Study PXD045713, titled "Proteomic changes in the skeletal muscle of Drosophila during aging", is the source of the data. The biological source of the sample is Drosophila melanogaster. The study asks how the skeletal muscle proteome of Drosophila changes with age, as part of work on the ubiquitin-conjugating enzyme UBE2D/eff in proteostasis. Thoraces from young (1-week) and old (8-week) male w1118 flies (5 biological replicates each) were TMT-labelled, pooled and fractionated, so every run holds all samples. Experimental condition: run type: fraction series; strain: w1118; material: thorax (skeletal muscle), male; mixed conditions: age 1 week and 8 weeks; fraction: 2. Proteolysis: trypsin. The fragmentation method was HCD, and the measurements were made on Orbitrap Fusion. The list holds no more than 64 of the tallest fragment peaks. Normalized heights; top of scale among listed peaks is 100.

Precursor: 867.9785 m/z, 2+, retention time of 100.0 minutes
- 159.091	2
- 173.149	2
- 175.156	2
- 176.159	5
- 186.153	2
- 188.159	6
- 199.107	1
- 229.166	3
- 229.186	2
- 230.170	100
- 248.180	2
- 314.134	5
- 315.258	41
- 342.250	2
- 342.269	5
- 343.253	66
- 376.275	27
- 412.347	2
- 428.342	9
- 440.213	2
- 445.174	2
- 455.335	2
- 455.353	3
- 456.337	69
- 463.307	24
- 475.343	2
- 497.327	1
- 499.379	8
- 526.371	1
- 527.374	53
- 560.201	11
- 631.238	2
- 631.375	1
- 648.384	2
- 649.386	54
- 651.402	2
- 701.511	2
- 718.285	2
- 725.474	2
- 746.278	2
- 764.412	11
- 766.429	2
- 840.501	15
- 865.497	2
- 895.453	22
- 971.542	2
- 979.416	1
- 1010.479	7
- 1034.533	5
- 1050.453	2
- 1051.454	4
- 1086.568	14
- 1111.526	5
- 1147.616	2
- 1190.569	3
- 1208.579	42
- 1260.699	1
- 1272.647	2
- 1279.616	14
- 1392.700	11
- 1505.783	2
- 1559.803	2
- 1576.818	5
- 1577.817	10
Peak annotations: 159.09 imm. W; 199.11 internal PT; 230.17 intact tag; 314.13 internal PTD; 315.26 a1; 343.25 b1; 376.28 y1; 428.34 a2; 445.17 internal PTDM; 456.34 b2; 463.31 y2; 499.38 a3; 527.37 b3; 560.20 internal PTDMD; 631.38 y3-H2O; 649.39 y3; 725.47 b5; 746.28 internal PTDMDW; 764.41 y4; 840.50 b6; 895.45 y5; 971.54 b7; 1010.48 y6; 1086.57 b8; 1111.53 y7; 1190.57 y8-H2O; 1208.58 y8; 1272.65 b9; 1279.62 y9; 1392.70 y10
Peptide call: [+229.1629]-ILAPTDMDWSK[+229.1629] - near certain, 99%
Modified residues: a TMT 6/10/11-plex tag on the N-terminus and a TMT 6/10/11-plex tag on K11; Chemical formula: C73[13C]8H129N15[15N]2O22S; Calculated mass: 1733.9428 Da; Backbone bonds with an ion: 10 of 10; Protein match: GH14121p (Dmel\CG8043, Q9VHN4); Position in protein: 177-187; Species: Drosophila melanogaster; Observed mass: 1733.942 Da; Stretches of unproven order: none